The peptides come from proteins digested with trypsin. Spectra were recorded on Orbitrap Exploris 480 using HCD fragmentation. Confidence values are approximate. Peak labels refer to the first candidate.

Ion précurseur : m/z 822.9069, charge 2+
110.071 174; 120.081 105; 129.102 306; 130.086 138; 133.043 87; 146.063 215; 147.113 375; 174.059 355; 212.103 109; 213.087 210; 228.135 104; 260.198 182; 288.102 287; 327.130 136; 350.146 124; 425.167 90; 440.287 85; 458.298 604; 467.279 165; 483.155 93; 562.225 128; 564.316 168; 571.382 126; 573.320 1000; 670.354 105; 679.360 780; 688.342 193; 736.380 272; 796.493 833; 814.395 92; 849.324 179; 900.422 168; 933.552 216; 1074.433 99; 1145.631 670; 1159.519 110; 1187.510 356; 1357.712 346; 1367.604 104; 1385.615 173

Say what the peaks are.
110.071 imm(H) | 129.102 y1-H2O | 130.086 y1-NH3 | 146.063 a1 | 147.113 y1 | 174.059 b1 | 212.103 internal NP | 213.087 internal PD | 260.198 y2 | 288.102 b2 | 327.130 internal NPD | 350.146 internal PDH | 425.167 b7^2 | 440.287 y4-H2O | 458.298 y4 | 467.279 y8^2 | 483.155 b4-NH3 | 562.225 internal PDPDH | 564.316 y10-H2O^2 | 571.382 y5 | 573.320 y10^2 | 670.354 y12-H2O^2 | 679.360 y12^2 | 688.342 internal PDHPQL | 736.380 y13^2 | 796.493 y7 | 814.395 parent-NH3^2 | 849.324 b7 | 933.552 y8 | 1074.433 b9 | 1145.631 y10 | 1159.519 a10 | 1187.510 b10 | 1357.712 y12 | 1367.604 b12-H2O | 1385.615 b12

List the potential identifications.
{"(+42.01)-MNPDPDHPQLPTIK": "firm"}